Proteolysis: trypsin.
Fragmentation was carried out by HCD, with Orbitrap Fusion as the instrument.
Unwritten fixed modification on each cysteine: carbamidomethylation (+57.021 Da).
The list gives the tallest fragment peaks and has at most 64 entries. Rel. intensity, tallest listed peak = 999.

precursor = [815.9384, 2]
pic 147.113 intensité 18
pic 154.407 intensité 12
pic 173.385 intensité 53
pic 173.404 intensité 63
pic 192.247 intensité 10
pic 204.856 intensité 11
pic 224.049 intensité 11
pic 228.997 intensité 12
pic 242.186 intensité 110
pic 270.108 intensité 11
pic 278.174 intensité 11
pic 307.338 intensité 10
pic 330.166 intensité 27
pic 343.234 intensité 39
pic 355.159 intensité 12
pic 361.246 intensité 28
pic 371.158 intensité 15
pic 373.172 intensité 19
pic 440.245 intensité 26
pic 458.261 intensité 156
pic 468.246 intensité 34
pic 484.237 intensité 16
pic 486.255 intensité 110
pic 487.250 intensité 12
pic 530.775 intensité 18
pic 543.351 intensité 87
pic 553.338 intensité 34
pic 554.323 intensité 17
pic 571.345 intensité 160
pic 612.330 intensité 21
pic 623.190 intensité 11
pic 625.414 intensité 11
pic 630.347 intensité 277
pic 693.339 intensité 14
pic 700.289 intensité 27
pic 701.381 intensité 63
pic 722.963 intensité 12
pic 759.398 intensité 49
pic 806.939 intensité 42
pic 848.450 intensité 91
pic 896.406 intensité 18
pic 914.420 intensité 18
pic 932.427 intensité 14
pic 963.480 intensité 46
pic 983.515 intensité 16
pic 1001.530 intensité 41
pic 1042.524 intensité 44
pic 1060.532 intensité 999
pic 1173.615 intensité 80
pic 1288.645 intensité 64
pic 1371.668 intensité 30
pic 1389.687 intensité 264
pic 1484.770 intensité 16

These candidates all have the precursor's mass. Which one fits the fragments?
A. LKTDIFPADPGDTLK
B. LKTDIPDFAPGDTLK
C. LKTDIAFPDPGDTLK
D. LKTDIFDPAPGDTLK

Pick B, LKTDIPDFAPGDTLK. Matching b and y ions: 16 for A, 19 for B, 16 for C and 17 for D.

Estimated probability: 99%
Annotation: 147.113 (y(1)) | 242.186 (b(2)) | 270.108 (internal PGD) | 330.166 (internal TDI) | 343.234 (b(3)) | 361.246 (y(3)) | 371.158 (internal PGDT) | 440.245 (b(4)-H2O) | 458.261 (b(4)) | 484.237 (internal PGDTL) | 530.775 (y(10) 2+) | 543.351 (a(5)) | 553.338 (b(5)-H2O) | 554.323 (b(5)-NH3) | 571.345 (b(5)) | 612.330 (y(6)-H2O) | 630.347 (y(6)) | 701.381 (y(7)) | 759.398 (y(14) 2+) | 806.939 (p-H2O 2+) | 848.450 (y(8)) | 963.480 (y(9)) | 983.515 (b(9)-H2O) | 1001.530 (b(9)) | 1042.524 (y(10)-H2O) | 1060.532 (y(10)) | 1173.615 (y(11)) | 1288.645 (y(12)) | 1371.668 (b(13)) | 1389.687 (y(13)) | 1484.770 (b(14))